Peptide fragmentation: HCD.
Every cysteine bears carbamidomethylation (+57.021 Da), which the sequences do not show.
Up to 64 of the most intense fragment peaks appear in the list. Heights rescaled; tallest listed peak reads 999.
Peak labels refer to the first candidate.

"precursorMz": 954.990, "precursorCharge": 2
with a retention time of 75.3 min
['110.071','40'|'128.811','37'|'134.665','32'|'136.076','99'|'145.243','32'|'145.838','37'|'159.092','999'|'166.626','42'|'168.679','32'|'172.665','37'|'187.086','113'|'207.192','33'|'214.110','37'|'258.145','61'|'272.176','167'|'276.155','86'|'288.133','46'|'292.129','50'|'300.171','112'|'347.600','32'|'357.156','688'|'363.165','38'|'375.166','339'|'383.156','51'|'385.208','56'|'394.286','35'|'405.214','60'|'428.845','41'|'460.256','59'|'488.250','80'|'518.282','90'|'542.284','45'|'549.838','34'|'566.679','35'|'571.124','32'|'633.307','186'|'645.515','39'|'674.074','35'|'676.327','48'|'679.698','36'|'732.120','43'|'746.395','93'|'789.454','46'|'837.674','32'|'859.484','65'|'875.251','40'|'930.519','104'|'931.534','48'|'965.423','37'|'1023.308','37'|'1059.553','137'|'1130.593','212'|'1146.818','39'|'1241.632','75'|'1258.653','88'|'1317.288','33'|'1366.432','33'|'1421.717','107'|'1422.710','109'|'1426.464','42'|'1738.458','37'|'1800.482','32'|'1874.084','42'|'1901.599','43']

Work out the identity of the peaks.
y2 276.155 | y4 518.282 | y5 633.307 | y6 746.395 | y7 859.484 | y8 930.519 | y9 1059.553 | y10 1130.593 | y11 1258.653 | y12 1421.717 | b3 375.166 | b4 488.250 | y2-18 258.145 | y11-17 1241.632 | b3-18 357.156 | a4 460.256 | internal WL-28 272.176 | internal TW 288.133 | internal YQ 292.129 | internal WL 300.171 | internal YQA 363.165 | internal AEAL 385.208 | internal LYQ 405.214 | imm. Y 136.076 | imm. W 159.092 | y12 13C 1422.710

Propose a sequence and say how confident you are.
STWLYQAEALLDEIEK, probability 99%